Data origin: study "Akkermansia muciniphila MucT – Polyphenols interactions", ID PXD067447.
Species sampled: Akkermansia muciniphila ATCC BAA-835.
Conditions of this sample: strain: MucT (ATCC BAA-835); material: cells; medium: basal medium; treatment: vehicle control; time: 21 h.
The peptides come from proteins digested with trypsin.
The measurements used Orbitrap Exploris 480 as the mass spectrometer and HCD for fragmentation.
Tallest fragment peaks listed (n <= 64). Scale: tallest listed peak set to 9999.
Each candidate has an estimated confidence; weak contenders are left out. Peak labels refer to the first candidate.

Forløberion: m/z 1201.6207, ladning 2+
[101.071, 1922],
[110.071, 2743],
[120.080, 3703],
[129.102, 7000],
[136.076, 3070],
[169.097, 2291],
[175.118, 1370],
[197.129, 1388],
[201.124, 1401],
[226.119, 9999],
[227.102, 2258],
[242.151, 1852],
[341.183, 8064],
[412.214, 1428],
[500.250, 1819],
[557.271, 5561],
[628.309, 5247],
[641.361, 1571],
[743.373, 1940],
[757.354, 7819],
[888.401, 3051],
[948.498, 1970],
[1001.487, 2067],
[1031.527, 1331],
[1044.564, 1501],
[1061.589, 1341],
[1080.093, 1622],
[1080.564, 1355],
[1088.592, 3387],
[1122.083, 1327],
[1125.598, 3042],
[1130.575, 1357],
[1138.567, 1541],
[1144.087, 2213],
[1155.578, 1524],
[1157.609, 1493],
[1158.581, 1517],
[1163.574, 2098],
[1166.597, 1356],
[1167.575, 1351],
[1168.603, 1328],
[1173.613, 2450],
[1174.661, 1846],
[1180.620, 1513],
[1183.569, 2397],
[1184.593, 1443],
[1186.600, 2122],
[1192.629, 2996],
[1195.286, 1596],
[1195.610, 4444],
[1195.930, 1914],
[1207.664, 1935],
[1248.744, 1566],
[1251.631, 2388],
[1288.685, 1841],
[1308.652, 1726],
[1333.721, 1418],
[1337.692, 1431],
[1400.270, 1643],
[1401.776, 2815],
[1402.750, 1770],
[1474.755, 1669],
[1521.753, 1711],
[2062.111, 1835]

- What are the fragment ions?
  y3 +PQP (341.183) | y4 +A (412.214) | y6 +KT (641.361) | y11 (1288.685) | y12 +L (1401.776) | b4 (500.250) | b5 +G (557.271) | b6 +A (628.309) | b7 +E (757.354) | b8 +M (888.401) | b9 +I (1001.487) | b18^2 (1031.527) | b20^2 +PQ (1144.087) | y2-H2O (226.119) | y2-NH3 (227.102) | precursor-H2O^2 (1192.629) | imm Q (101.071) | imm F (120.080) | imm Y (136.076)

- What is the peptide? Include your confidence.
  1. [-17.0265]-QFIQGAEMILYKDLQKTAPQP - almost certain

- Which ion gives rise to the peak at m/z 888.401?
  m/z 888.401 is labelled b8, which refers to the first 8 residues (QFIQGAEM), charge 1+.

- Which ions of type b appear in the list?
  b4, b5, b6, b7, b8, b9, b18 and b20.

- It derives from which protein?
  Glycosyltransferase RgtA/B/C/D-like domain-containing protein (Amuc_0313, B2UMU9), residues 605 to 625.

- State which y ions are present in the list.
  y3, y4, y6, y11 and y12.